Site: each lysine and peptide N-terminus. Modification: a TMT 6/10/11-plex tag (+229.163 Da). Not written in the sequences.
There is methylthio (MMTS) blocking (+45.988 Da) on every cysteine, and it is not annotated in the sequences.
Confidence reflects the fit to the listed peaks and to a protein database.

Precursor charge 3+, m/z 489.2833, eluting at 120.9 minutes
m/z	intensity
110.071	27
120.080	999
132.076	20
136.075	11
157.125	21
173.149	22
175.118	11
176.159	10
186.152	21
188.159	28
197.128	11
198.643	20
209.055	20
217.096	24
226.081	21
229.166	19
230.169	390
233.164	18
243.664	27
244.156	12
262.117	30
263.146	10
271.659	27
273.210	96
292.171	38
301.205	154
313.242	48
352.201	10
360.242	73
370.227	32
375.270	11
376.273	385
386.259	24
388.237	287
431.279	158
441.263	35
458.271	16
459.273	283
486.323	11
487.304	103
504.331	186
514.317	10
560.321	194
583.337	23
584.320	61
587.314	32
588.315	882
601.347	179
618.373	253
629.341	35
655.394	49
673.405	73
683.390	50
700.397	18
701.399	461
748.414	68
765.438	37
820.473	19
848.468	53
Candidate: ASAELFNQK (confident, 99%)
Mass error: -4.2 ppm
Intensity explained: 88%
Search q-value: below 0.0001
Source protein: Hydroxymethylglutaryl-CoA synthase, cytoplasmic (Hmgcs1, P17425)
Residues: 322-330
Order not shown by the fragments: none
Annotated peaks: 120.08 imm. F, 230.17 cleaved tag, 244.16 y2-17^2, 262.12 int(FN), 273.21 a1, 301.21 b1, 360.24 a2, 370.23 b2-18, 376.27 y1, 388.24 b2, 431.28 a3, 441.26 b3-18, 459.27 b3, 486.32 y2-18, 487.30 y2-17, 504.33 y2, 560.32 a4, 588.32 b4, 601.35 y3-17, 618.37 y3, 673.41 a5, 683.39 b5-18, 701.40 b5, 748.41 y4-17, 765.44 y4, 820.47 a6, 848.47 b6

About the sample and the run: The study covers Mus musculus and Rattus norvegicus. The digesting enzyme was trypsin. Spectra were acquired on Q Exactive HF.